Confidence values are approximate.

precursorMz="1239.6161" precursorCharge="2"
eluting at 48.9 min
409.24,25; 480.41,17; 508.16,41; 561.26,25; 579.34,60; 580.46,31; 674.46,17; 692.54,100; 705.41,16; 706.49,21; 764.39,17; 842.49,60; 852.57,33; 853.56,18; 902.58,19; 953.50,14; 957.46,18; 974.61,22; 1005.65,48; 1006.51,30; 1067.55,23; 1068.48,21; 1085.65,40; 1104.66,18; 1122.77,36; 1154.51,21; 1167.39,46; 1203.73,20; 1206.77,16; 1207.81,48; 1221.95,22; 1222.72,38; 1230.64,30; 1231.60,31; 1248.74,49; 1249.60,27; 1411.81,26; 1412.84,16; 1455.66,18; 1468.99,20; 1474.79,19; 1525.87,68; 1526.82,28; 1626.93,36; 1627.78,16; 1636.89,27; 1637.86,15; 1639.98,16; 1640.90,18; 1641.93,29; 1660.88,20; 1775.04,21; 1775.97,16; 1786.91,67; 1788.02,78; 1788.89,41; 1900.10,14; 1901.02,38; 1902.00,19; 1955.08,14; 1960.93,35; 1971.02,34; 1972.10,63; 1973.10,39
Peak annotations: {"y6": 705.41, "y7": 842.49, "y8": 1005.65, "y9": 1104.66, "y11": 1248.74, "y12": 1411.81, "y12^2+": 706.49, "y13": 1468.99, "y14": 1525.87, "y15": 1626.93, "y16": 1786.91, "y17": 1900.10, "y18": 1971.02, "b4": 409.24, "b6": 579.34, "b7": 692.54, "b8": 852.57, "b9": 953.50, "b11": 1067.55, "b16": 1636.89, "b6-18": 561.26, "b7-18": 674.46, "a5": 480.41, "b6 iso1": 580.46, "b8 iso1": 853.56, "y8 iso1": 1006.51, "y11 iso1": 1249.60, "y12 iso1": 1412.84, "y14 iso1": 1526.82, "y15 iso1": 1627.78, "b16 iso1": 1637.86, "y16 iso1": 1788.02}
Peptide call: TAHVVALC[Carbamidomethyl]TGGYGSVYHWSTLAK
Confidence in the match: 0.99
Formula: C112H168N30O32S
Error: +0.6 ppm
Matched intensity: 55%
Cleavages seen: 13 of 22
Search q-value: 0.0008
Residues the ladder does not order: T1-V4, G13-S14, W18-K23

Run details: Sampled organism(s): Cutibacterium granulosum DSM 20700. The protease here was trypsin. Mass spectrometer: Orbitrap Fusion Lumos. Fragmentation method: CID. Fragment tolerance: 0.5 m/z.